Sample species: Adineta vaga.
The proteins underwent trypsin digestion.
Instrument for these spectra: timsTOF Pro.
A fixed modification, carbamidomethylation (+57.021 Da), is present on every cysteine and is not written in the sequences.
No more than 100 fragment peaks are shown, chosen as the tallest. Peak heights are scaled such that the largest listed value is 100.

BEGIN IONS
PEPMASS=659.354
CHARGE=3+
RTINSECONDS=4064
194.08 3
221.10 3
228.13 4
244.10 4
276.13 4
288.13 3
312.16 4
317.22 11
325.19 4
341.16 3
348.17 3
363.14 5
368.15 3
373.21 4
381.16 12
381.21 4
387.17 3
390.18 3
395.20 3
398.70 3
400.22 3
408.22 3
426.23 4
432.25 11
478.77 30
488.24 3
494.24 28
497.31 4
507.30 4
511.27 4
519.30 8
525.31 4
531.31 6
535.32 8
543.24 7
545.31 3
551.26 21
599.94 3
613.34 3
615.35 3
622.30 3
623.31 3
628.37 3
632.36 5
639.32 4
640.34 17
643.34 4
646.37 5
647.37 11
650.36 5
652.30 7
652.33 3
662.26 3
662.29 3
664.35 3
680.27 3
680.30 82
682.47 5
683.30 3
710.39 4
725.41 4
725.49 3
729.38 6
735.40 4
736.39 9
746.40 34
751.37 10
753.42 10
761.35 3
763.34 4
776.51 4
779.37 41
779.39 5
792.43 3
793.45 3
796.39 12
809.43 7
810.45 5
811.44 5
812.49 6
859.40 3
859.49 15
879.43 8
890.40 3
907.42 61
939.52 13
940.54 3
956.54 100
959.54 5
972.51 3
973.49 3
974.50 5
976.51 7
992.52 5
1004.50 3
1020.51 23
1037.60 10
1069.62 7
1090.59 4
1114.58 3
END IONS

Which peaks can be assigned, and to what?
| m/z | ion |
|---|---|
| 317.22 | y3 |
| 432.25 | y4 |
| 531.31 | y5 |
| 632.36 | y6 |
| 746.40 | y7 |
| 859.49 | y8 |
| 956.54 | y9 |
| 478.77 | y9²⁺ |
| 1069.62 | y10 |
| 535.32 | y10²⁺ |
| 381.16 | b3 |
| 494.24 | b4 |
| 551.26 | b5 |
| 276.13 | b5²⁺ |
| 680.30 | b6 |
| 779.37 | b7 |
| 390.18 | b7²⁺ |
| 907.42 | b8 |
| 1020.51 | b9 |
| 729.38 | y7-NH3 |
| 939.52 | y9-NH3 |
| 363.14 | b3-H2O |
| 662.29 | b6-H2O |
| 761.35 | b7-H2O |
| 890.40 | b8-NH3 |
| 664.35 | b12-NH3²⁺ |
| 652.30 | a6 |
| 751.37 | a7 |
| 879.43 | a8 |
| 992.52 | a9 |
| 228.13 | internal VQ |
| 325.19 | internal PLN |
| 426.23 | internal PLNT |

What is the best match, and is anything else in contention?
#1 HDQIGEVQIPLNTVDLGK | near certain

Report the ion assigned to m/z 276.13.
m/z: 276.13 | Ion: b5²⁺ | Description: the first 5 residues (HDQIG), charge 2+

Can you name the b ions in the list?
b3, b4, b5, b6, b7, b8 and b9.

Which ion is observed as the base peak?
The peak at m/z 956.54 comes from y9, that is, the last 9 residues (PLNTVDLGK), charge 1+.